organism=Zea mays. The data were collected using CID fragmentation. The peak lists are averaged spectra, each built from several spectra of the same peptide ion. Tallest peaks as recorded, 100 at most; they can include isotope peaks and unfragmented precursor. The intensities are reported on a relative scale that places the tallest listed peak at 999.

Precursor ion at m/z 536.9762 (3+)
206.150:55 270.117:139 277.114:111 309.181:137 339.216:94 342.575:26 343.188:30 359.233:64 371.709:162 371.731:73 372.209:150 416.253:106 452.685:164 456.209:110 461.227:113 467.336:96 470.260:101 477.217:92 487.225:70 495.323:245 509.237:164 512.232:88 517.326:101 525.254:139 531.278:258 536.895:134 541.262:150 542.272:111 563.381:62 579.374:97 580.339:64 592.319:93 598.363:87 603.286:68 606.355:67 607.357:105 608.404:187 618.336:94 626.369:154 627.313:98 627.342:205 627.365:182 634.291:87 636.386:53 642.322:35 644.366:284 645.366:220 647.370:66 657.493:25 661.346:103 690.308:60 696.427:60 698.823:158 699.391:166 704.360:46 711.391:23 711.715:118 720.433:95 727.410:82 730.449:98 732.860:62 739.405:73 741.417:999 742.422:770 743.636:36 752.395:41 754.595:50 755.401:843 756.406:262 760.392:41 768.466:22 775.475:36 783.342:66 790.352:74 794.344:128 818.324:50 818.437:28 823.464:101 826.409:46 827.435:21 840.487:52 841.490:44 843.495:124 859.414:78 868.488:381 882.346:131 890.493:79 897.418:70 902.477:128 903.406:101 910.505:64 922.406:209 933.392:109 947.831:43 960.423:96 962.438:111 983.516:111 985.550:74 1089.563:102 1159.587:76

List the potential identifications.
KGPVIMEIPLDQIR
Assignment confidence: 99%

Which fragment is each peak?
y3 = 416.253, internal LDQI = 470.260, b5 = 495.323, y4 = 531.278, a6 = 598.363, b6 = 626.369, y5-NH3 = 627.342, y5 = 644.366, y5 M+1 = 645.366, b12(2+) = 661.346, a7 = 727.410, y6 = 741.417, y6 M+1 = 742.422, b7 = 755.401, b7 M+1 = 756.406, a8 = 840.487, a8 M+1 = 841.490, b8 = 868.488, y8 = 983.516

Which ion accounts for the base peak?
The ion y6 accounts for m/z 741.417: the last 6 residues (PLDQIR), charge 1+.